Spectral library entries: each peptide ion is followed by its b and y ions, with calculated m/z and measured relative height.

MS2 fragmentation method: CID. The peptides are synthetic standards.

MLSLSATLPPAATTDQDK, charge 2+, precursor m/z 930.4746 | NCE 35
(332.164,1) = b3+
(390.198,1) = y3+
(445.248,1) = b4+
(505.225,1) = y4+
(522.254,1) = y10++
(532.280,1) = b5+
(603.317,1) = b6+
(606.273,1) = y5+
(629.320,1) = y12++
(664.838,1) = y13++
(704.365,3) = b7+
(707.321,4) = y6+
(708.354,1) = y14++
(778.358,2) = y7+
(817.449,12) = b8+
(849.395,1) = y8+
(914.502,1) = b9+
(946.448,1) = y9+
(1011.554,1) = b10+
(1043.500,100) = y10+
(1082.591,1) = b11+
(1153.629,1) = b12+
(1156.584,5) = y11+
(1254.676,1) = b13+
(1257.632,5) = y12+
(1328.669,2) = y13+
(1355.724,1) = b14+
(1415.701,2) = y14+
(1598.809,1) = b16+
(1713.836,1) = b17+

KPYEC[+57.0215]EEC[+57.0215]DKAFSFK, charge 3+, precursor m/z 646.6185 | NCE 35
(191.110,1) = y3++
(195.113,1) = b3++
(226.155,3) = b2+
(294.181,2) = y2+
(300.163,1) = y5++
(364.211,4) = y6++
(381.213,4) = y3+
(389.218,1) = b3+
(404.171,1) = b6++
(421.724,1) = y7++
(501.739,7) = y8++
(518.261,3) = b4+
(528.282,6) = y4+
(548.707,1) = b8++
(566.261,9) = y9++
(599.319,12) = y5+
(606.221,1) = b9++
(678.292,2) = b5+
(705.787,3) = b11++
(710.797,11) = y11++
(727.414,5) = y6+
(775.319,15) = y12++
(779.321,3) = b12++
(807.334,7) = b6+
(822.837,2) = b13++
(842.441,5) = y7+
(856.850,26) = y13++
(896.371,15) = b14++
(905.377,100) = y14++
(936.377,5) = b7+
(1002.471,4) = y8+
(1096.407,1) = b8+
(1131.514,2) = y9+
(1211.434,5) = b9+
(1260.557,1) = y10+
(1339.529,1) = b10+
(1410.566,1) = b11+
(1420.587,1) = y11+
(1549.630,1) = y12+
(1557.635,1) = b12+

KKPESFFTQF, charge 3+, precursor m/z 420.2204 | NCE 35
(129.102,1) = b2++
(166.086,22) = y1+
(257.197,1) = b2+
(285.666,1) = b5++
(294.145,1) = y2+
(354.250,1) = b3+
(359.200,10) = b6++
(395.193,1) = y3+
(432.734,10) = b7++
(483.258,14) = b8++
(483.293,14) = b4+
(542.261,1) = y4+
(547.287,100) = b9++
(570.325,1) = b5+
(689.329,1) = y5+
(717.393,1) = b6+
(864.461,1) = b7+
(965.509,1) = b8+